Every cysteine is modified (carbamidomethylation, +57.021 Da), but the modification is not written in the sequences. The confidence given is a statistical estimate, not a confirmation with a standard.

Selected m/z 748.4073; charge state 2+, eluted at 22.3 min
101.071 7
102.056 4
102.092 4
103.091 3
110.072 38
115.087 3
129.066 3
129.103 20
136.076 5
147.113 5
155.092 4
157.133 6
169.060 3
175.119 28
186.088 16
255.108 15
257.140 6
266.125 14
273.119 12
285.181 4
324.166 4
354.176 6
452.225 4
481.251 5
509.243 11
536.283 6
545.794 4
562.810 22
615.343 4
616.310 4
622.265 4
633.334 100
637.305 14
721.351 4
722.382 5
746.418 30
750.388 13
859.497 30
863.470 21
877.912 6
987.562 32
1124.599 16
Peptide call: GQSVHQLLPPTYR
Assignment confidence: 0.99
Mods: none
Formula: C67H106N20O19
Error: +3.8 ppm
Share of listed intensity explained: 81%
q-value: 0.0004
Species: Homo sapiens
Precursor neutral mass: 1494.800 Da
Order not shown by the fragments: G1-Q2, P10-Y12
Explained peaks:
* 101.071 = Imm-Q
* 110.072 = Imm-H
* 136.076 = Imm-Y
* 169.060 = b2-NH3
* 175.119 = y1
* 186.088 = b2
* 255.108 = b3-H2O
* 266.125 = int HQ
* 273.119 = b3
* 324.166 = int SVH
* 354.176 = b4-H2O
* 452.225 = int QSVH
* 481.251 = a5
* 509.243 = b5
* 536.283 = y4
* 562.810 = y9++
* 616.310 = y5-NH3
* 633.334 = y5
* 637.305 = b6
* 746.418 = y6
* 750.388 = b7
* 859.497 = y7
* 863.470 = b8
* 987.562 = y8

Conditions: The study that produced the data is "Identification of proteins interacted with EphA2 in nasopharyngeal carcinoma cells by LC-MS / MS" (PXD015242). In terms of species, the sample is from Homo sapiens. Protease for the digest: trypsin. Note that the data were acquired on Q Exactive with HCD fragmentation.